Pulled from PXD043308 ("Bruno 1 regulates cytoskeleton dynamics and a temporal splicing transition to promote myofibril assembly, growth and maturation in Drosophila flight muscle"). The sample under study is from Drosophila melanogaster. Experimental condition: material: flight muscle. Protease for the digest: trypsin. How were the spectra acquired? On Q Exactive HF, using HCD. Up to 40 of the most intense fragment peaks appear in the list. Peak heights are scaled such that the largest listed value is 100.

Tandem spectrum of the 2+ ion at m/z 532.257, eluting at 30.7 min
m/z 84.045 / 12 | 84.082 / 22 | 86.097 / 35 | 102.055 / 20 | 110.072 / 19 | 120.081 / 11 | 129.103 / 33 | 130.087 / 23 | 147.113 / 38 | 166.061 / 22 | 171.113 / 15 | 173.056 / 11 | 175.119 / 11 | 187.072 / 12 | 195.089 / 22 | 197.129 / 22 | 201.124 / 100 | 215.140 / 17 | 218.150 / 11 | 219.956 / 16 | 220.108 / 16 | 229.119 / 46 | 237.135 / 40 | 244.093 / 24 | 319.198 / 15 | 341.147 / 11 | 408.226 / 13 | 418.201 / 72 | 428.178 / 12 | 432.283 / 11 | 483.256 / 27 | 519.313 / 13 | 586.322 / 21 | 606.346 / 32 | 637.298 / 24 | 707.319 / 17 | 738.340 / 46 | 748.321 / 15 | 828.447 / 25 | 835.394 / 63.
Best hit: VEPTNDNFK [99%]
Modified residues: none
Theoretical neutral mass: 1062.4982 Da
Share of listed intensity explained: 53%
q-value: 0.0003
Source protein: Terribly reduced optic lobes, isoform BD (trol, A0ACD4DAU3)
Taxon: Drosophila melanogaster
Precursor neutral mass: 1062.499 Da
Stretches of unproven order: V1-E2, N5-D6, N7-F8
Ion assignments: y1+ at 147.113, y3+ at 408.226, y5+ at 637.298, y6+ at 738.340, y7+ at 835.394, y7++ at 418.201, b2+ at 229.119, y1-H2O+ at 129.103, y1-NH3+ at 130.087, a2+ at 201.124, int. PTND at 428.178, imm(E-H2O) at 84.045, imm(K-NH3) at 84.082, imm(E) at 102.055, imm(F) at 120.081